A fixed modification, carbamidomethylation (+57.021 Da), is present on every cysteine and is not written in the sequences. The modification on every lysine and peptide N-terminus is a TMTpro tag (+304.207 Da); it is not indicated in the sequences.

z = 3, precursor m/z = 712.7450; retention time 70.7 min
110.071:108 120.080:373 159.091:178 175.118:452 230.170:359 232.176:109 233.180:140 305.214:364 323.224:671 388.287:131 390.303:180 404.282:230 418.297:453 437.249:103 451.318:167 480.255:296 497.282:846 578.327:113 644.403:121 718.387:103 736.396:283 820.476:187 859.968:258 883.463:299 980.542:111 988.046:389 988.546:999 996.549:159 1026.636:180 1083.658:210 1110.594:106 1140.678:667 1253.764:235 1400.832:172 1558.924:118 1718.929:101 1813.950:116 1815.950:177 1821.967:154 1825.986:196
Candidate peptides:
1. LCGTFLGGPKPPQR, probability 0.99
Mass error: -1.8 ppm
Bonds covered: 9 of 13
Protein: Cathepsin B (CTSB, P07858)
Position in protein: 58-71
Organism: Homo sapiens
Neutral mass: 2135.213 Da
Order not shown by the fragments: G3-T4, P9-K10, P11-Q13
Interpreted peaks:
110.071 108 ?
120.080 373 F immonium
159.091 178 ?
175.118 452 y(1)+
230.170 359 ?
232.176 109 ?
233.180 140 ?
305.214 364 cleaved tag
323.224 671 ?
388.287 131 ?
390.303 180 a(1)+
404.282 230 ?
418.297 453 b(1)+
437.249 103 ?
451.318 167 ?
480.255 296 y(4)-NH3+
497.282 846 y(4)+
578.327 113 b(2)+
644.403 121 int GGPK
718.387 103 b(4)-H2O+
736.396 283 b(4)+
820.476 187 b(10)++
859.968 258 y(13)++
883.463 299 b(5)+
980.542 111 ?
988.046 389 ?
988.546 999 ?
996.549 159 b(6)+
1026.636 180 y(6)+
1083.658 210 y(7)+
1110.594 106 b(8)+
1140.678 667 y(8)+
1253.764 235 y(9)+
1400.832 172 y(10)+
1558.924 118 ?
1718.929 101 y(13)+
1813.950 116 ?
1815.950 177 ?
1821.967 154 ?
1825.986 196 ?

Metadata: Taxon: Homo sapiens. Proteins were cut into peptides with trypsin. Acquired on Orbitrap Exploris 480 with HCD.